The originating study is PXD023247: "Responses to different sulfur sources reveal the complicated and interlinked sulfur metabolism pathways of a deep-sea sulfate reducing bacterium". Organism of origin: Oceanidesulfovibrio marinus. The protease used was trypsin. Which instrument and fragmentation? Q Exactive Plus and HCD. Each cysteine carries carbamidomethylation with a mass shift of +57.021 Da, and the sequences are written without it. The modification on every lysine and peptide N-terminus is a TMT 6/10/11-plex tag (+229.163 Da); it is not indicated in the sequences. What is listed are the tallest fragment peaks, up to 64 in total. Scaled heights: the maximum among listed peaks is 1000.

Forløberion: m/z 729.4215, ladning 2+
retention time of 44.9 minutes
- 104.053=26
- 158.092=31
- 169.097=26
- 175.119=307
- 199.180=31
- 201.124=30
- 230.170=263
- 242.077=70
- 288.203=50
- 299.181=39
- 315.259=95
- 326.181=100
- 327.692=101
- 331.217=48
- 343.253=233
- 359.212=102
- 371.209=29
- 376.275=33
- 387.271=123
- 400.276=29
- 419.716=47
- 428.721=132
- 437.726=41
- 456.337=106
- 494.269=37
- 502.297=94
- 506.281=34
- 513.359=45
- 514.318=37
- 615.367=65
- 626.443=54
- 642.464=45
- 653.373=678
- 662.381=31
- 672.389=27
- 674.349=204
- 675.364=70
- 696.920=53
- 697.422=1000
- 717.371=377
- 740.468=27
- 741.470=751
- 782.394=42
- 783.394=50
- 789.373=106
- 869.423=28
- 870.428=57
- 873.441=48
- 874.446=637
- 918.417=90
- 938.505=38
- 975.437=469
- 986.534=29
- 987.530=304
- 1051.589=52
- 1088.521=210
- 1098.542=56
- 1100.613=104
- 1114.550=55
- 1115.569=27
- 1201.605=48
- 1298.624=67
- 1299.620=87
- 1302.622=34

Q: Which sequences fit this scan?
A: IIGIDPGAGLM(ox)R
Match confidence: very strong, 98%

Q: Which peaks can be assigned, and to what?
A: 104.05 (immonium M), 158.09 (y1-NH3), 175.12 (y1), 230.17 (cleaved tag), 315.26 (a1), 343.25 (b1), 456.34 (b2), 513.36 (b3), 626.44 (b4), 653.37 (y7-CH4SO), 697.42 (precursor-CH4SO++), 717.37 (y7), 741.47 (b5), 938.51 (y10-CH4SO), 1051.59 (y11-CH4SO)
Another precursor seems to contribute: GLGGTGSDIILGEDGDDVLR/3 at m/z 730.05, with 288.20 (y2), 387.27 (y3), 400.28 (b2), 502.30 (y4), 514.32 (b4), 615.37 (b5), 672.39 (b6), 674.35 (y6), 789.37 (y7), 874.45 (b8), 918.42 (y8), 975.44 (y9), 987.53 (b9), 1088.52 (y10), 1100.61 (b10), 1201.61 (y11)